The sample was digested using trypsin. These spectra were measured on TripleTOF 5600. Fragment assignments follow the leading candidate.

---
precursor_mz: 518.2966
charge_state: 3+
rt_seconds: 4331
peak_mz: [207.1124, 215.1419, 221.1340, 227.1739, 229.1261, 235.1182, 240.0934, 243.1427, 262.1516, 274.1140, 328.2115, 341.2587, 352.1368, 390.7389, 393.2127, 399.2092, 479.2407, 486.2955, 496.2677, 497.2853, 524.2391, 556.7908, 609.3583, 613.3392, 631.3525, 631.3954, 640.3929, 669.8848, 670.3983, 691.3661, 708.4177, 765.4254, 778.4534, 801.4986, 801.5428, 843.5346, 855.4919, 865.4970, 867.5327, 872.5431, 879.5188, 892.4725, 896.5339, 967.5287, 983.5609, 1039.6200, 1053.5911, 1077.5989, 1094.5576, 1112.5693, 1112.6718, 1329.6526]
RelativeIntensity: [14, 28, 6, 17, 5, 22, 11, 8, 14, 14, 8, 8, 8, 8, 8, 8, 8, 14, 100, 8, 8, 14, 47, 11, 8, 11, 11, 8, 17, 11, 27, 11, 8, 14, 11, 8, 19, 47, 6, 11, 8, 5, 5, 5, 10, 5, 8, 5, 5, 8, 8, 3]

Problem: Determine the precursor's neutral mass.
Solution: In daltons, 1551.868, from (m/z − 1.00728) × 3.

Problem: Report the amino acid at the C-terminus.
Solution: Arginine [R].

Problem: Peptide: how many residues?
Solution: The peptide has 13 residues.

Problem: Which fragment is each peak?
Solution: 262.15 = y2, 399.21 = y3, 496.27 = y4, 609.36 = y5, 708.42 = y6, 855.49 = y7, 983.56 = y8, 1112.57 = y9, 556.79 = y9++, 613.34 = y10++, 669.88 = y11++, 215.14 = b2, 479.24 = y4-NH3, 1094.56 = y9-H2O, 1039.62 = b9-H2O, 235.12 = internal PH

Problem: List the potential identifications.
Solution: TLLLEQFVLPHSR
Confidence in the match: 99%
Close rivals: none